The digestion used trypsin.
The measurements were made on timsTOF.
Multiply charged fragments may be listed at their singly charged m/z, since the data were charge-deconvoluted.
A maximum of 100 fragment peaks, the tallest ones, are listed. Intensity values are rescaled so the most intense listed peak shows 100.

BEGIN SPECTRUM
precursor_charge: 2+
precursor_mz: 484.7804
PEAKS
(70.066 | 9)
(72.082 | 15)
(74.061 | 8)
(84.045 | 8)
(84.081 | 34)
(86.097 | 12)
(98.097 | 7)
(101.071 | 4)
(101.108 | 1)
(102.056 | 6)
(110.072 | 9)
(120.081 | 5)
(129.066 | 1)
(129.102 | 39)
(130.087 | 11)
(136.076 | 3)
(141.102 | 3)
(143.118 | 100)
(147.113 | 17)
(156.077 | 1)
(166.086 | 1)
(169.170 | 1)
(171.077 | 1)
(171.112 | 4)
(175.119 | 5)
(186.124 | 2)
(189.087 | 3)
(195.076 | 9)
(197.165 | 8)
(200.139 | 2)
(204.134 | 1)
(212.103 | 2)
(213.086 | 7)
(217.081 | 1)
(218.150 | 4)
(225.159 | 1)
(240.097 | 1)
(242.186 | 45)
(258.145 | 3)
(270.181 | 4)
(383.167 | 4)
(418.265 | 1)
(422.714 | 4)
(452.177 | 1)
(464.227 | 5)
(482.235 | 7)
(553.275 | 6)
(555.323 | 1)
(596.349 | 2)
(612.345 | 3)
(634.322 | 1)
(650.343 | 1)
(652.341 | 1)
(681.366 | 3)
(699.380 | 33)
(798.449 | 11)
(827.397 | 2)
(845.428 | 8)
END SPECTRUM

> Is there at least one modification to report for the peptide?
Yes, it bears carbamidomethylation on the N-terminus.

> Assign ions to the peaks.
72.082: immonium V, 74.061: immonium T, 84.081: immonium K-NH3, 86.097: immonium L/I, 101.108: immonium K, 110.072: immonium H, 129.102: y1-H2O, 130.087: y1-NH3, 143.118: a1, 147.113: y1, 171.112: b1, 200.139: y2-H2O, 218.150: y2, 242.186: a2, 270.181: b2, 383.167: int. SGHT, 418.265: y4, 555.323: y5, 612.345: y6, 652.341: b6, 681.366: y7-H2O, 699.380: y7, 798.449: y8

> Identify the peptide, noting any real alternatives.
[Carbamidomethyl]-LVSGHTVAK
Est. probability: 90%

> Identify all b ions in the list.
b1, b2 and b6.